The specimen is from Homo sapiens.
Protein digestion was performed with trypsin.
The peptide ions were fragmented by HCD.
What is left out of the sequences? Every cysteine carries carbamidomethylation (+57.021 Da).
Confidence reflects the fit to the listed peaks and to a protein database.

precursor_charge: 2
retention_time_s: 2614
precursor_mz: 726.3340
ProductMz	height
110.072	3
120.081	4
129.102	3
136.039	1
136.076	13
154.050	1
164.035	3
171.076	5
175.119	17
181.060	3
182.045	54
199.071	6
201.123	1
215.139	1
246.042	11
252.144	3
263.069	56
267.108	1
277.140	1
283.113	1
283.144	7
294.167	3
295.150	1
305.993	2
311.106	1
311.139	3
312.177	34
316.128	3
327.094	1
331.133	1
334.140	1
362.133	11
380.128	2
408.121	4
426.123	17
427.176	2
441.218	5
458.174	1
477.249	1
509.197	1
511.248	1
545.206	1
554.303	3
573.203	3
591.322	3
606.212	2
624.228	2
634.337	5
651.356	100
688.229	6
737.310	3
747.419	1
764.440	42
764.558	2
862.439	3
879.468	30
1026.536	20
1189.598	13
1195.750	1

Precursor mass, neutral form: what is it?
M = (m/z − 1.00728) × 2 = 1450.653 Da.

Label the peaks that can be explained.
175.119 is y(1) +R | 312.177 is y(2) +H | 441.218 is y(3) +E | 554.303 is y(4) +L | 651.356 is y(5) +P | 764.440 is y(6) +I | 879.468 is y(7) +D | 1026.536 is y(8) +F | 1189.598 is y(9) +Y | 263.069 is b(2) +DM[Oxidation] | 573.203 is b(4) +YF | 688.229 is b(5) +D | 294.167 is y(2)-H2O | 295.150 is y(2)-NH3 | 747.419 is y(6)-NH3 | 862.439 is y(7)-NH3 | 199.071 is b(2)-CH4SO | 362.133 is b(3)-CH4SO | 408.121 is b(3)-H2O | 624.228 is b(5)-CH4SO | 737.310 is b(6)-CH4SO | 545.206 is a(4) | 267.108 is internal-EH | 283.113 is internal-M[Oxidation]Y-CO | 283.144 is internal-YF-CO | 311.106 is internal-M[Oxidation]Y | 311.139 is internal-YF | 458.174 is internal-M[Oxidation]YF | 477.249 is internal-PLEH | 110.072 is imm H | 120.081 is imm F | 136.076 is imm Y

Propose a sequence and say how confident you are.
1) DM[Oxidation]YFDIPLEHR: 99%

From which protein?
Factor associated with metabolism and energy (CCDC198, Q9NVL8), residues 78 to 88.

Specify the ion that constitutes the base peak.
m/z 651.356 is labelled y(5), which refers to the last 5 residues (PLEHR), charge 1+.

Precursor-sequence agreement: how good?
The error is -1.1 ppm relative to the theoretical m/z of 726.3348.

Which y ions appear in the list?
y1, y2, y3, y4, y5, y6, y7, y8 and y9.